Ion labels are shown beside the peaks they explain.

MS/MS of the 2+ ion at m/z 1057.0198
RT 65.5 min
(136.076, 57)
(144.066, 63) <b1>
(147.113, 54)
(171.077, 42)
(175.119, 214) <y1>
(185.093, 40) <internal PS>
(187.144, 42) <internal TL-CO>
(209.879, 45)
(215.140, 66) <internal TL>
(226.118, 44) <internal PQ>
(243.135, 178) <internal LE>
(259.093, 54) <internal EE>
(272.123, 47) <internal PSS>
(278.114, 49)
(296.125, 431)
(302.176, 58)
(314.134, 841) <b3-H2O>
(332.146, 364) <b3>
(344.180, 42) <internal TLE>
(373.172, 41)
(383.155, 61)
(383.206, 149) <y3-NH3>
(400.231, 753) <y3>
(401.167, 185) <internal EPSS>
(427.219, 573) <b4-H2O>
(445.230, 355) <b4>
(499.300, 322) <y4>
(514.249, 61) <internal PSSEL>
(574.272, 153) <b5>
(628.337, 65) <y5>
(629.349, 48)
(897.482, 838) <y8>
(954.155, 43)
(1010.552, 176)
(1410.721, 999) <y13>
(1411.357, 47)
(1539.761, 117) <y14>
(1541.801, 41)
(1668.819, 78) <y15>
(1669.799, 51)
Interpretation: (+42.01)-TSTLEEPSSELPTAEVPQR (99%)
Modified residues: acetylation on the N-terminus; Elemental formula: C89H145N23O36; Precursor error: +1.3 ppm; Intensity explained: 84%; Cleavages seen: 10 of 18; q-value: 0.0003; Source protein: Uncharacterized protein (PTTT1_LOCUS14863, A0A8J9X232); Location: 2-20; Observed mass: 2112.025 Da

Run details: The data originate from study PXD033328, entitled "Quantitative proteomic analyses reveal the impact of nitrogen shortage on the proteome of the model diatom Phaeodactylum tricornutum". Biological source: Phaeodactylum tricornutum. Digest: trypsin. Acquisition details: instrument Q Exactive HF, fragmentation HCD.